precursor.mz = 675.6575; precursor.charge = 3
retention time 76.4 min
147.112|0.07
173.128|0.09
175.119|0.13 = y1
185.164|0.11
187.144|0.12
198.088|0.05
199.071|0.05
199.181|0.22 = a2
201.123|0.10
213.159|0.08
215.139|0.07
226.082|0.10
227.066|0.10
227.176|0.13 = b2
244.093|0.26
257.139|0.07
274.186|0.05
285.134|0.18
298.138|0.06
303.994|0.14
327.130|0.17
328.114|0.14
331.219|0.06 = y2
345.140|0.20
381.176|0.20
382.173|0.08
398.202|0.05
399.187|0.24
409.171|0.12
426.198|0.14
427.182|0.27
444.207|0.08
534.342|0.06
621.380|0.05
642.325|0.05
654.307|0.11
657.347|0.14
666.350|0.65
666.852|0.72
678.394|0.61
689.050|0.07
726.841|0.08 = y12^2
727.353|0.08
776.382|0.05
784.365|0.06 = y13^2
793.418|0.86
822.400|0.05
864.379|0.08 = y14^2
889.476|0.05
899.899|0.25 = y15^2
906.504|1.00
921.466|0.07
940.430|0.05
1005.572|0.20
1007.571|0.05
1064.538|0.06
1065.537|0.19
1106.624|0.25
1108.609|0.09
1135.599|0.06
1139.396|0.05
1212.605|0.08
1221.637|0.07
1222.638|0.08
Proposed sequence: LLAC[Carbamidomethyl]DGNEIDTMFVDRR
Reliability: 90%
Next best: none in contention
Calculated mass: 2023.9455 Da | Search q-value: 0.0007 | From protein: Phosphatidylserine lipase ABHD16A (ABHD16A, Q1JPD2) | Taxon: Bos taurus | Precursor neutral mass: 2023.951 Da | Order not fixed by the main ion series: G6-D15
Likely interfering peptide: QDTVIDGSFIVR [z=2] - 244.093 b2, 274.186 y2, 345.140 b3, 444.207 b4, 534.342 y4, 678.394 y6, 793.418 y7, 906.504 y8, 1005.572 y9, 1106.624 y10

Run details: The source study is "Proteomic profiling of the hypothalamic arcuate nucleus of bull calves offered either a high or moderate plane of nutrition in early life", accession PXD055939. The material is from Bos taurus. Tissue homogenised with beads, protein extracted and digested with the PreOmics iST kit; peptides in 3% acetonitrile/0.1% formic acid analysed by label-free nanoLC-MS/MS on an M-Class UPLC coupled to a Q Exactive HF-X; MaxQuant/Andromeda search. The peptides come from proteins digested with trypsin. Fragment ions were generated by HCD.